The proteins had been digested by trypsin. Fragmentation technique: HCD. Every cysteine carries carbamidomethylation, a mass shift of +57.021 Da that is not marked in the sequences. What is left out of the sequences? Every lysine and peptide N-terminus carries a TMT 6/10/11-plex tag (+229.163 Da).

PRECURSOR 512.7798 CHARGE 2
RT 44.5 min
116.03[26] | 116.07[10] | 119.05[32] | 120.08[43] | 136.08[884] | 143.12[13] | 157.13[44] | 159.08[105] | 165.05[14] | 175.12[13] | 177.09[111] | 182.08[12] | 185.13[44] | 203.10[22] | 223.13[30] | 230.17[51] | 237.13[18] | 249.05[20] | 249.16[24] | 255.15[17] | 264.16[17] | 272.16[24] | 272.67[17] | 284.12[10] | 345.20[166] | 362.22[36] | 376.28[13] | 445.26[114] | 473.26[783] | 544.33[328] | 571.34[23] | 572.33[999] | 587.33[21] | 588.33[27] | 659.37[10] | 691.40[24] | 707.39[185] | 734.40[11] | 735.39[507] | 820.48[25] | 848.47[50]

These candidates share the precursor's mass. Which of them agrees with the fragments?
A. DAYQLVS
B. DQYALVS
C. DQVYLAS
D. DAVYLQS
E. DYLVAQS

The answer is C. Tally of matched b and y ions: 1 for A, 2 for B, 6 for C, 1 for D and 1 for E.

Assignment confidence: 95%
Peak labels: 572.33 = b3, 136.08 = imm Y, 473.26 = b2, 735.39 = b4, 544.33 = a3, 707.39 = a4, 345.20 = b1, 445.26 = a2, 177.09 = y2, 159.08 = y2-18, 230.17 = tag ion, 848.47 = b5, 185.13 = internal LA, 157.13 = internal LA-28, 820.48 = a5, 272.16 = y3-18